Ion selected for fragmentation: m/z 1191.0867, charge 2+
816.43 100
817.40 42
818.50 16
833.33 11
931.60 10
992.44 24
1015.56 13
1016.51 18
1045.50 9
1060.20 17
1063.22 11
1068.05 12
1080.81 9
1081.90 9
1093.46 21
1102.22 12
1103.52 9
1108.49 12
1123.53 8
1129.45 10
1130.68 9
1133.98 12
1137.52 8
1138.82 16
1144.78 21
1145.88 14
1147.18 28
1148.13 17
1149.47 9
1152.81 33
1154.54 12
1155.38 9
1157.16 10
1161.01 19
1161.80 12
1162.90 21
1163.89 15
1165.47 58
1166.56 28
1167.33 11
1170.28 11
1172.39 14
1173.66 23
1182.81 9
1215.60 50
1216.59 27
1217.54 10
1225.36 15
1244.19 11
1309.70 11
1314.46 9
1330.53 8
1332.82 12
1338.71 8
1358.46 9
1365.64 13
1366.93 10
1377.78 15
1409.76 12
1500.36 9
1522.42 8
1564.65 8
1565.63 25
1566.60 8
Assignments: y6 (816.43), y6 iso1 (817.40), y8 (1015.56), a11 (1137.52), y9 (1144.78), y9 iso1 (1145.88), b11 (1165.47), b11 iso1 (1166.56), y10 (1215.60), y10 iso1 (1216.59), y11 (1330.53), b13 (1365.64), b15 (1564.65)
Possible sequences:
1) AQTSHANLRADAEKAQEQQQR as its M+1 isotope: uncertain

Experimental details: This one is from Mus musculus. Sample details: material: pulmonary artery smooth muscle cells; genotype: BMPR2 mutant, PERK conditional knockout; treatment: hypoxia. Proteolysis: trypsin. MS/MS acquired on Orbitrap Fusion ETD. Expect fragment mass errors of up to 0.5 m/z.